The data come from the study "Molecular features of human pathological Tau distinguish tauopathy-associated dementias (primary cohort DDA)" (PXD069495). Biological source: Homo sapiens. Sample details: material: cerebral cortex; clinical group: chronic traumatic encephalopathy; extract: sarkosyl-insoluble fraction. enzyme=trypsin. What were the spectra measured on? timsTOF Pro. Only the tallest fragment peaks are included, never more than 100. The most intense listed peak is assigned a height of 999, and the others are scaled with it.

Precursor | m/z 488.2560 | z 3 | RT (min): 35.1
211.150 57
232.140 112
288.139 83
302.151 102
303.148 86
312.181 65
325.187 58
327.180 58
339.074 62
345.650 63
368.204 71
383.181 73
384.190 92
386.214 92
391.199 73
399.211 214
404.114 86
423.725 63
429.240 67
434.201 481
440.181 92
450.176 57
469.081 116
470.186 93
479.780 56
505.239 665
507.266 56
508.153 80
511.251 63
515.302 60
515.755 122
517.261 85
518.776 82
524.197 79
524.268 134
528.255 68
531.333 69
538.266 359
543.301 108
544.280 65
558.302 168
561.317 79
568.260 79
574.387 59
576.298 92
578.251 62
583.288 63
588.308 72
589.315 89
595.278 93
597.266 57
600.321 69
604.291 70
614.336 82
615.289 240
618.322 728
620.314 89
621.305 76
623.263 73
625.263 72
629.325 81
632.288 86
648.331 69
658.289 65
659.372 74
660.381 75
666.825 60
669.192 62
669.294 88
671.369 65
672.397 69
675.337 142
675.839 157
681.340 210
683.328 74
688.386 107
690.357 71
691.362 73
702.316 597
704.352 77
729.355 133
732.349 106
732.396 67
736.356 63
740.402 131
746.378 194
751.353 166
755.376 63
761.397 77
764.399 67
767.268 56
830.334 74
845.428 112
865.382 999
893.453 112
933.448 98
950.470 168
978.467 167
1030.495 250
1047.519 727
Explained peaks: 232.140 [y2], 288.139 [b2], 302.151 [int PGF], 399.211 [b3-NH3], 434.201 [y4], 505.239 [y5], 515.755 [y10-NH3++], 524.268 [y10++], 588.308 [y11++], 600.321 [y6-H2O], 618.322 [y6], 666.825 [y12-NH3++], 675.337 [y12++], 675.839 [y12++ M+1], 729.355 [y7-NH3], 746.378 [y7], 845.428 [b7], 893.453 [y8], 933.448 [y9-NH3], 950.470 [y9], 1030.495 [y10-NH3], 1047.519 [y10]
Candidate peptides:
- IC[+71.0371]KPGFQLASDGR	high, 99%
Modifications: propionamide on C2; Precursor mass error: +4.3 ppm; Intensity explained: 38%; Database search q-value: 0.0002; Precursor neutral mass: 1461.746 Da